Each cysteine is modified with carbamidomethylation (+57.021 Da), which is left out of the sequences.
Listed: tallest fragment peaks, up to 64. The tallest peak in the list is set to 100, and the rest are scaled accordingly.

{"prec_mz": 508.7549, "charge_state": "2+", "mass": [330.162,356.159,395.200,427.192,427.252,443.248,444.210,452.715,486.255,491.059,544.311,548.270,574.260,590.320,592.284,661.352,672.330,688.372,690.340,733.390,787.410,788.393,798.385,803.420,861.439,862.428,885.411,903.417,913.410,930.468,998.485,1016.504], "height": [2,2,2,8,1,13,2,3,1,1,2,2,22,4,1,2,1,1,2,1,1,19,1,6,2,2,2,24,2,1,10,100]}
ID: LDK(hib)FAAEH (confidence 90%)
PTMs: hydroxyisobutyrylation on K3
Formula: C46H69N11O15
Precursor mass error: -2.2 ppm
Matched intensity: 81%
Bond coverage: 6 of 7
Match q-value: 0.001
Source protein: Hydroxyacyl-coenzyme A dehydrogenase, mitochondrial (Hadh, Q61425)
Location: 134-141
Observed mass: 1015.495 Da
Specificity: one end was not made by the enzyme
Residues the ladder does not order: A6-E7
Assignments: 356.159 -> y3, 427.192 -> y4, 443.248 -> b3, 548.270 -> int. DK(hib)FA, 574.260 -> y5, 590.320 -> b4, 661.352 -> b5, 788.393 -> y6, 861.439 -> b7, 885.411 -> y7-18, 903.417 -> y7, 1016.504 -> prec

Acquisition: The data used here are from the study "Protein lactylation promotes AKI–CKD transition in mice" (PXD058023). Taxon: Mus musculus. Sample conditions: material: kidney. The enzyme used for digestion was trypsin. Tandem mass spectra were obtained on timsTOF Pro. Fragment m/z values are singly charged equivalents where a charge could be assigned, and as recorded otherwise.